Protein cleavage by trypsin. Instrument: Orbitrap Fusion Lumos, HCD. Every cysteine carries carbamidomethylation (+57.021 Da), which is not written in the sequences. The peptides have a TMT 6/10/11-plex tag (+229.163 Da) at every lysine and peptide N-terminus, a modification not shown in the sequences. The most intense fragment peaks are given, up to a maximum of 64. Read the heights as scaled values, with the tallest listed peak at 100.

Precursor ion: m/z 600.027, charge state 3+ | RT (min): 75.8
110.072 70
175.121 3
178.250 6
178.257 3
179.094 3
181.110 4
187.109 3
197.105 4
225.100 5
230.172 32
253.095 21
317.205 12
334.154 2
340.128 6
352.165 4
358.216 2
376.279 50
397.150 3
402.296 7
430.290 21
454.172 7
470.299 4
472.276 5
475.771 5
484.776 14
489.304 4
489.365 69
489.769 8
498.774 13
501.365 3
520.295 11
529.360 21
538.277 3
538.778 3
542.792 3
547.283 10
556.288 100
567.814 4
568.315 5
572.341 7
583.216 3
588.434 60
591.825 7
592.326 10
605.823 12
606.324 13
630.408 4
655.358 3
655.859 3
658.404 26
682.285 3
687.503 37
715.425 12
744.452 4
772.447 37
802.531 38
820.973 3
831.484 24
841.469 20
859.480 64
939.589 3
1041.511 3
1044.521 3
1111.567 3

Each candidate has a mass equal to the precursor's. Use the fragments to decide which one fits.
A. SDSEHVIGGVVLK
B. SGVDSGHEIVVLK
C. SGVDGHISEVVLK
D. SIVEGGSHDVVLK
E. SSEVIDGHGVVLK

Final answer: D, SIVEGGSHDVVLK. b and y ions matched in the spectrum: 9 for A, 9 for B, 9 for C, 19 for D and 9 for E.

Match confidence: secure
Fragment matches: 556.288 -> b9++ | 110.072 -> imm(H) | 489.365 -> y2+ | 859.480 -> b7+ | 588.434 -> y3+ | 376.279 -> y1+ | 802.531 -> y5+ | 687.503 -> y4+ | 772.447 -> b6+ | 230.172 -> whole tag | 658.404 -> b4+ | 831.484 -> a7+ | 253.095 -> internal-HD | 529.360 -> b3+ | 430.290 -> b2+ | 841.469 -> b7-H2O+ | 498.774 -> b8++ | 606.324 -> b10++ isotope | 715.425 -> b5+ | 317.205 -> b1+ | 605.823 -> b10++ | 547.283 -> b9-H2O++ | 489.769 -> b8-H2O++ | 402.296 -> a2+ | 340.128 -> internal-SHD | 225.100 -> internal-SH | 470.299 -> y6++ | 352.165 -> internal-HDV | 197.105 -> internal-SH-CO | 630.408 -> a4+ | 744.452 -> a6+ | 1111.567 -> b9+ | 655.859 -> b11++ isotope | 655.358 -> b11++ | 397.150 -> internal-GSHD | 501.365 -> a3+ | 939.589 -> y6+